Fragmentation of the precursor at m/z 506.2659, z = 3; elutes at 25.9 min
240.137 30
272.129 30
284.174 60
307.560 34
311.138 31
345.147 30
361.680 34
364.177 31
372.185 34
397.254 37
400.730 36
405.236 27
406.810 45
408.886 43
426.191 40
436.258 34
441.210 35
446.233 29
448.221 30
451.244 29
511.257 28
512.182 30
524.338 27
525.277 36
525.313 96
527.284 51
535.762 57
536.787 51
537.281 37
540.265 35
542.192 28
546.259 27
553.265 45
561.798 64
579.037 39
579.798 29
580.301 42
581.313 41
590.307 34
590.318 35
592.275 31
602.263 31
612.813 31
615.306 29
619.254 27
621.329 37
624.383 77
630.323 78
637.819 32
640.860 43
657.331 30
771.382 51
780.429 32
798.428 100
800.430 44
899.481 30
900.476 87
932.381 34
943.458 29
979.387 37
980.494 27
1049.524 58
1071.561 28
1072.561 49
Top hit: GTVTSTATC[Propionamide]VQLHK
Posterior probability: 99%
Modified residues: propionamide on C9; Calculated monoisotopic mass: 1515.7715 Da; Mass error: +2.9 ppm; Bonds covered: 9 of 13; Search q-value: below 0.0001; Protein: Disco-interacting protein 2 homolog A (DIP2A, Q14689); Organism: Homo sapiens
Ions assigned: {"y6": 798.428, "y4": 525.313, "y11++": 630.323, "y5": 624.383, "y2": 284.174, "y9-H2O++": 527.284, "y3": 397.254, "y11-H2O++": 621.329, "y7": 899.481, "b3-H2O": 240.137, "y10++": 579.798, "b5": 446.233, "y9": 1071.561}

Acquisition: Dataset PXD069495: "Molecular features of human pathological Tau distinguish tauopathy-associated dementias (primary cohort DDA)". Sample species: Homo sapiens. Experimental condition: material: cerebral cortex; clinical group: Alzheimer disease; extract: sarkosyl-insoluble fraction. The enzyme used for digestion was trypsin. Measurements were performed with timsTOF Pro as the instrument.